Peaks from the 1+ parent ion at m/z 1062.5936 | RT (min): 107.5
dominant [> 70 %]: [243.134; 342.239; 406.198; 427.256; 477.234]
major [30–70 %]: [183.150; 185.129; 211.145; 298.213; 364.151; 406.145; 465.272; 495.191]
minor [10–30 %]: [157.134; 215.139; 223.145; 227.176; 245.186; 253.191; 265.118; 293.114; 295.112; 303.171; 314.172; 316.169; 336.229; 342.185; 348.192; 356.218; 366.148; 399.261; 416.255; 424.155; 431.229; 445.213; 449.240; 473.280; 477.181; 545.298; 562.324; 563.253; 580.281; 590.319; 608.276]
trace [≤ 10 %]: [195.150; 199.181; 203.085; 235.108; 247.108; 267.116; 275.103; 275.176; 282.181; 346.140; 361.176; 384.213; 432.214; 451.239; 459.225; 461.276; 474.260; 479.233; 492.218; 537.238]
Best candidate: AIIEYMPLL
Confidence: confident, 99%
Precursor error: +3.0 ppm
Bonds covered: 6 of 8
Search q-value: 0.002
Neutral mass: 1061.586 Da
Order not fixed by the main ion series: A1-I2
What each peak is:
mz,ion
245.19,y2
342.24,y3
473.28,y4
185.13,b2
298.21,b3
427.26,b4
590.32,b5
227.18,y2-H2O
157.13,a2
399.26,a4
562.32,a5
342.19,internal MPL
356.22,internal IIE
406.15,internal EYM-H2O
406.20,internal IEY
424.16,internal EYM
537.24,internal IEYM

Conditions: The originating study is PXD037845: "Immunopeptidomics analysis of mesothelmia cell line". The analysed material came from Homo sapiens. HLA class I immunopeptidome of a patient-derived epithelioid mesothelioma cell line, explored to find candidate tumor antigens (cancer testis antigens, endogenous retrovirus-derived and modified peptides) for vaccines. HLA-I peptides were immunoprecipitated from one cell line and fractionated into 10 pooled RP-HPLC fractions, each analysed by LC-MS/MS. The experiment did not involve protease digestion of the sample. Spectra were acquired on Orbitrap Fusion.